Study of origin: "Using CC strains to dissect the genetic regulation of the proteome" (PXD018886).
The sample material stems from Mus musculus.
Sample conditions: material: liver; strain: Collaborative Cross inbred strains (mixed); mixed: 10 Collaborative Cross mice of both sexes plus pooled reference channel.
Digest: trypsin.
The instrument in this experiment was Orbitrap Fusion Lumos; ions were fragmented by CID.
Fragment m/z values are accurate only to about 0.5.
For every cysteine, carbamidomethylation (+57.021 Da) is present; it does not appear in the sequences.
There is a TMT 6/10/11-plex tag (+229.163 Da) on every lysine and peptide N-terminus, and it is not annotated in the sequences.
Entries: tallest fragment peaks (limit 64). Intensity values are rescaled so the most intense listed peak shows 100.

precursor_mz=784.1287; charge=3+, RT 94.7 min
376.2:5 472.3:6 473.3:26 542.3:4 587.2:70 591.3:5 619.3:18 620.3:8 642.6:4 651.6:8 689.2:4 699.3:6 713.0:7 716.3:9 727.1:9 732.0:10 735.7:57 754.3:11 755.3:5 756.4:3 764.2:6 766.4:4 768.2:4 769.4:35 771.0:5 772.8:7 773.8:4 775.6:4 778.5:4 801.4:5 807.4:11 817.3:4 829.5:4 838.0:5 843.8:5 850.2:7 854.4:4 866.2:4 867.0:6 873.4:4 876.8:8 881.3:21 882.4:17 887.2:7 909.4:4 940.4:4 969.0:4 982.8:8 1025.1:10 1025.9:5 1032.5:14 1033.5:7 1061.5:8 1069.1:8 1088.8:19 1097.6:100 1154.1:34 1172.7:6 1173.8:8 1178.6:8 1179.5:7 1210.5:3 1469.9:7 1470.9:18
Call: AGNFYVPAEPKLAFVIR [99%]
PTMs: only the fixed ones
Monoisotopic mass: 2349.3615 Da
Mass error: +1.2 ppm
Share of listed intensity explained: 38%
Bond coverage: 8 of 16
From protein: Large ribosomal subunit protein uL30 (Rpl7, P14148)
Measured neutral mass: 2349.364 Da
Order taken from the database: A1-N3, Y5-V6, P7-A8, P10-L12, A13-F14, V15-I16
Ions assigned:
587.2	y8^2
735.7	y11^2
881.3	b6
1088.8	b16^2
619.3	b4
1032.5	b15^2 or b8-NH3
754.3	a5
1178.6	b9
620.3	b4 iso1
982.8	b14^2
651.6	y9^2
1179.5	b9 iso1
1469.9	y11
764.2	b5-H2O
472.3	b3
1172.7	y8
873.4	b12^2